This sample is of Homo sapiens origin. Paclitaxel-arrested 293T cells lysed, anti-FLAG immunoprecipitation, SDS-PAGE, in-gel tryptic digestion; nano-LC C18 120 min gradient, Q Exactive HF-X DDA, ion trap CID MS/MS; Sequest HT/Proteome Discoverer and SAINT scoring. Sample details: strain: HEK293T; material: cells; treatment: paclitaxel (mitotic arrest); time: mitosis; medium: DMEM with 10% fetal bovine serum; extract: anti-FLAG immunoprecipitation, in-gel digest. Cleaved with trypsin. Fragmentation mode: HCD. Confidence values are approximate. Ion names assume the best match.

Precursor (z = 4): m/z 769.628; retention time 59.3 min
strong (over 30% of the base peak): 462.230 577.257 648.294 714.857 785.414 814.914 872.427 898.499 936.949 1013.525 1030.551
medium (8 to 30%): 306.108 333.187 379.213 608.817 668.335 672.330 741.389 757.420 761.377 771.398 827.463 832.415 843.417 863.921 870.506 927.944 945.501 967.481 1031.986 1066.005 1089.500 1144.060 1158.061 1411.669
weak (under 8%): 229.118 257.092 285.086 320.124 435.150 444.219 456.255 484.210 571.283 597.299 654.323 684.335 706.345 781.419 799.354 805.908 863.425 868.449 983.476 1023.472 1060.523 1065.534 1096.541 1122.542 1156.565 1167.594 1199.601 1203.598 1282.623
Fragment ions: {"y13++": 714.857, "y16++": 872.427, "y15++": 814.914, "b9": 1013.525, "b7": 785.414, "b8": 898.499, "y6": 648.294, "y4": 462.230, "y17++": 936.949, "y5": 577.257, "y7": 761.377, "y11++": 608.817, "b6": 672.330, "b20++": 1158.061, "a7": 757.420, "y14++": 771.398, "y3": 333.187, "y8": 832.415, "b18++": 1066.005, "a8": 870.506, "y19++": 1089.500, "y17-H2O++": 927.944, "y18++": 1031.986, "internal-DW(kyn)": 306.108, "internal-PDRDLA": 668.335, "y13-NH3": 1411.669, "y9": 945.501, "b15-H2O++": 863.921, "y13-NH3++": 706.345, "y18-NH3++": 1023.472, "b5": 571.283, "internal-LD": 229.118, "b19++": 1122.542, "y16-H2O++": 863.425, "y10": 1060.523, "b10": 1203.598, "b4": 456.255, "b6-H2O": 654.323, "y4-H2O": 444.219, "y11-NH3": 1199.601, "internal-PDRDL": 597.299, "internal-W(kyn)E": 320.124, "internal-DW(kyn)E": 435.150, "y15-H2O++": 805.908}
Candidates:
  GELRDTILDW(kyn)EDSLPDRDLALADEASR (good, 90%)
PTMs: oxidation to kynurenine on W10
Formula: C129H207N37O50
Monoisotopic mass: 3074.4793 Da
Cleavages seen: 20 of 26
Protein: NAD-dependent protein deacylase sirtuin-6 (SIRT6, Q8N6T7)
Residues: 179-205
Taxon: Homo sapiens